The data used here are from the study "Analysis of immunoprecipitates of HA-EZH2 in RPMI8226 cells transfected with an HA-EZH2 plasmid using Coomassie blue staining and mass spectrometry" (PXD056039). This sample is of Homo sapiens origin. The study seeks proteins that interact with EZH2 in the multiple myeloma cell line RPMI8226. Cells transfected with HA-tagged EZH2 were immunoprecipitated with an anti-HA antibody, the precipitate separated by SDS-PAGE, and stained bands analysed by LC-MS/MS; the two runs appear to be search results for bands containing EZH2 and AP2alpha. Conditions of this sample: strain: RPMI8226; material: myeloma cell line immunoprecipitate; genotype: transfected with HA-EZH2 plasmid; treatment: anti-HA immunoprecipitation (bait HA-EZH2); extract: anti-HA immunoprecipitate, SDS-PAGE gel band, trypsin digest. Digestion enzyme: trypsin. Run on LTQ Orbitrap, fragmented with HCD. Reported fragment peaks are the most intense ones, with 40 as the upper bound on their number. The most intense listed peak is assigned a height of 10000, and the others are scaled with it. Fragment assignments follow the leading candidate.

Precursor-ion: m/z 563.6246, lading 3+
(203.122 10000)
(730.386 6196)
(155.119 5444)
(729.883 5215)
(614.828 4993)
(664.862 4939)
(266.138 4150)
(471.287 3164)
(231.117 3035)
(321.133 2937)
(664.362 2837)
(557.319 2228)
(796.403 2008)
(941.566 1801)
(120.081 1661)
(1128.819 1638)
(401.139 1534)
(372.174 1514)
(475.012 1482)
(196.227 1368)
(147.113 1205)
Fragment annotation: 147.113 is y1, 941.566 is y8, 471.287 is y8++, 557.319 is y10++, 614.828 is y11++, 664.362 is y12++, 729.883 is y13++, 231.117 is b2, 203.122 is a2, 120.081 is immonium F, 730.386 is y13++ isotope
First choice: VMMVN[Deamidated]GDHRIGIFAK
ID confidence: 90%
Modifications: deamidation on N5
Chemical formula: C74H121N21O20S2
Monoisotopic mass: 1687.8538 Da
Share of listed intensity explained: 61%
Bond coverage: 6 of 14
Precursor neutral mass: 1687.852 Da
Order not fixed by the main ion series: V1-M2, G6-D7, H8-A14